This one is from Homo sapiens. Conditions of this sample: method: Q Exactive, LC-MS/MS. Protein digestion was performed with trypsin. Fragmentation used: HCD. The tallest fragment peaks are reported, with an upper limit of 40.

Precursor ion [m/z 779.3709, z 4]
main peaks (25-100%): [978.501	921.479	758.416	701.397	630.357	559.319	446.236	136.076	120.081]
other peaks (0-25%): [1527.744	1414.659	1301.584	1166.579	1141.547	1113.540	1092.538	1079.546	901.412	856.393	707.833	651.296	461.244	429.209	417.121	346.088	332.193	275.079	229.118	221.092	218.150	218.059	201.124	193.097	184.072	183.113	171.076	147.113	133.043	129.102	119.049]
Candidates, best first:
1. IDDDANLERVC[+57.0215]LLGC[+57.0215]GFSTGYGAAINNAK (near certain, 99%)
Calculated monoisotopic mass: 3113.4546 Da; Explained intensity: 93%; Measured neutral mass: 3113.454 Da; Residues the ladder does not order: I1-D2, D3-V10, G14-G16
Peaks accounted for: y8 758.416 | Imm-Y 136.076 | Imm-F 120.081 | y6 630.357 | y5 559.319 | y4 446.236 | y10 978.501 | y9 921.479 | y7 701.397 | b2 229.118 | b12^2 707.833 | internal GY-CO 193.097 | b13 1527.744 | a2 201.124 | b12 1414.659 | y11 1079.546 | y3 332.193 | y12 1166.579 | b11^2 651.296 | y4-NH3 429.209 | b11 1301.584 | internal GY 221.092 | Imm-C(cam) 133.043 | internal GC[+57.0215] 218.059 | b16^2 901.412 | b10 1141.547 | y2 218.150 | y1 147.113 | internal DDD 346.088 | y9^2 461.244 | internal GC[+57.0215]G 275.079 | y1-H2O 129.102